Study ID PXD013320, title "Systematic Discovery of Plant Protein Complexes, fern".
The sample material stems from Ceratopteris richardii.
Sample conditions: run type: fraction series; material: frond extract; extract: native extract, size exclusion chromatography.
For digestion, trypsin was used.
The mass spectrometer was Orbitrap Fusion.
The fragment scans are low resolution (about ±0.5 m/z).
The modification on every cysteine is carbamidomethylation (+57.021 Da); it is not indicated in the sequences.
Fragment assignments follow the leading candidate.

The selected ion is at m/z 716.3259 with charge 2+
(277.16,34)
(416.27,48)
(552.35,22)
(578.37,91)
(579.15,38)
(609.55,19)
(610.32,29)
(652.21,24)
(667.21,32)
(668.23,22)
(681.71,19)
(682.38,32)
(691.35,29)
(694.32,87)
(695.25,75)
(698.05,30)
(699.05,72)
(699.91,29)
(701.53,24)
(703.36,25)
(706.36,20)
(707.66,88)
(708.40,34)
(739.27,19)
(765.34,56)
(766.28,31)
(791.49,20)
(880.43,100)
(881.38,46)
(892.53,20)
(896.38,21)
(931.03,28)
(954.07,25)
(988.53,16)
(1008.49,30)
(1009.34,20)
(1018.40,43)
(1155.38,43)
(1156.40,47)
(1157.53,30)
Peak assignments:
694.32 → y6
765.34 → y7
880.43 → y8
1008.49 → y9
1155.38 → y10
578.37 → y10²⁺
277.16 → b2
552.35 → b4
667.21 → b5
1156.40 → b10
707.66 → precursor-H2O²⁺
766.28 → y7 13C
881.38 → y8 13C
1009.34 → y9 13C
1157.53 → b10 13C
Proposed sequence: FEFQDAPSYAEK (0.99)
Modified residues: none
Mass error: +1.3 ppm
Backbone bonds with an ion: 6 of 11
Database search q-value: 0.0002
From protein: Tocopherol cyclase (KP509_31G020300, A0A8T2QW07)
Organism: Ceratopteris richardii
Order not shown by the fragments: F1-E2, P7-A10, E11-K12